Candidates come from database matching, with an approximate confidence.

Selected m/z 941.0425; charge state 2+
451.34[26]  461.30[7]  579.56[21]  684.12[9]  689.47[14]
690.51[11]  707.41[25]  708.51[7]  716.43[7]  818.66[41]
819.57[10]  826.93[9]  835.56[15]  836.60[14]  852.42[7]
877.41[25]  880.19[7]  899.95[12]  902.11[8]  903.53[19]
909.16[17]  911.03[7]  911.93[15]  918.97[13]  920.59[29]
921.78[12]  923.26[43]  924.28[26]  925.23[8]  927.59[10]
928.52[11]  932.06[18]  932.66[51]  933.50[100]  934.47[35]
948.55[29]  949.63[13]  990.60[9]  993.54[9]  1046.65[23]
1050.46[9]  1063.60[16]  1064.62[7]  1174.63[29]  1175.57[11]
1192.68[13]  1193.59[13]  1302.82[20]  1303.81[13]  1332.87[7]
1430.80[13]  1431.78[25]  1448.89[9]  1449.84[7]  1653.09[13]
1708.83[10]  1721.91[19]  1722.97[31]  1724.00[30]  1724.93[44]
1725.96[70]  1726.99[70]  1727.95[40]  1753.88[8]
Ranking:
1. (tmtpro)-RVEEDIQQQK(tmtpro), 0.99
Backbone bonds with an ion: 8 of 9
Measured neutral mass: 1880.070 Da
Residues the ladder does not order: V2-E3
Fragment assignments:
* 451.34 = y1
* 707.41 = y3
* 835.56 = y4
* 948.55 = y5
* 1063.60 = y6
* 1192.68 = y7
* 461.30 = b1
* 689.47 = b3
* 818.66 = b4
* 933.50 = b5
* 1046.65 = b6
* 1174.63 = b7
* 1302.82 = b8
* 1430.80 = b9
* 932.06 = prec-H2O(2+)
* 708.51 = y3 iso1
* 819.57 = b4 iso1
* 934.47 = b5 iso1
* 949.63 = y5 iso1
* 1064.62 = y6 iso1
* 1175.57 = b7 iso1
* 1303.81 = b8 iso1

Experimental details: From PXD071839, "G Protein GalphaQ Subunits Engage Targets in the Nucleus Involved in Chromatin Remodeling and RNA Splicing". Sample organism: Homo sapiens. Biotin labeling (500 µM, 1 h), streptavidin pulldown, on-bead trypsin digestion, TMT10plex labeling, high-pH reversed-phase fractionation into 8 fractions; nano-LC C18 on Orbitrap Fusion with multinotch SPS-MS3; Proteome Discoverer 2.4. Recorded for this sample: strain: HEK293A; material: cells; extract: streptavidin pulldown of biotinylated proteins; multiplexed conditions: Galphaq(Q209L)-TurboID, Galphaq(wild type)-TurboID, TurboID-CaaX control. The proteins underwent trypsin digestion. The measurements used Orbitrap Fusion as the mass spectrometer and CID for fragmentation. Fragment tolerance: 0.5 m/z.